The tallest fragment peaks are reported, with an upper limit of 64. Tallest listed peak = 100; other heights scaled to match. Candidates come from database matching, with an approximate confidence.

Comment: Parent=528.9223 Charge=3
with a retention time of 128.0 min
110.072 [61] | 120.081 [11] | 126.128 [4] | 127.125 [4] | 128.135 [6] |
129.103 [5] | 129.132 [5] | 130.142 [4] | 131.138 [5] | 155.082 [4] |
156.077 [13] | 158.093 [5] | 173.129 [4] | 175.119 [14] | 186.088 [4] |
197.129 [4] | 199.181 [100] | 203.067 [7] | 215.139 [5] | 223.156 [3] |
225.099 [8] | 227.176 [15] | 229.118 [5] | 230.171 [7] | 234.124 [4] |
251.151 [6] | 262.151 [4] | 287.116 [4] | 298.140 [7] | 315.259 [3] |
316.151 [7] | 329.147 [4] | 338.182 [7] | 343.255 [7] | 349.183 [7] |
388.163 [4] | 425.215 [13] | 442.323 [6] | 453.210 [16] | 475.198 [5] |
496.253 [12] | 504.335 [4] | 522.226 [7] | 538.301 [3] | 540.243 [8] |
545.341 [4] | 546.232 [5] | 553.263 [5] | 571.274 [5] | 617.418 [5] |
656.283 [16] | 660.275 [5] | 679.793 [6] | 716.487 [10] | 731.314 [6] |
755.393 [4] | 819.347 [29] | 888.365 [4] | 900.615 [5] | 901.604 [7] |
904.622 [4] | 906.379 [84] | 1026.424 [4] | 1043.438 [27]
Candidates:
1) LIDSLHSYC(+57.02)FSSR (very strong)
Modifications: carbamidomethylation on C9 | Formula: C69H105N19O22S | Calculated mass: 1583.7402 Da | Matched intensity: 72% | Bond coverage: 9 of 12 | Precursor neutral mass: 1583.745 Da | Stretches of unproven order: D3-L5
Matched peaks: immonium H = 110.072; immonium F = 120.081; y1-NH3 = 158.093; y1 = 175.119; a2 = 199.181; int(DS) = 203.067; int(LH-CO) = 223.156; int(HS) = 225.099; b2 = 227.176; int(ID) = 229.118; int(LH) = 251.151; y2 = 262.151; int(IDS-H2O) = 298.140; int(IDS) = 316.151; int(SLH) = 338.182; y3 = 349.183; int(HSY) = 388.163; int(SLHS) = 425.215; int(DSLH) = 453.210; y4 = 496.253; y8²⁺ = 522.226; y5 = 656.283; y11²⁺ = 679.793; y6 = 819.347; y7-H2O = 888.365; y7 = 906.379; y8 = 1043.438

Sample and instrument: Source organism: Homo sapiens. The sample: strain: HEK293T; material: cells; method: Q Exactive, data-dependent MS/MS. The proteins underwent trypsin digestion. Fragmentation type: HCD.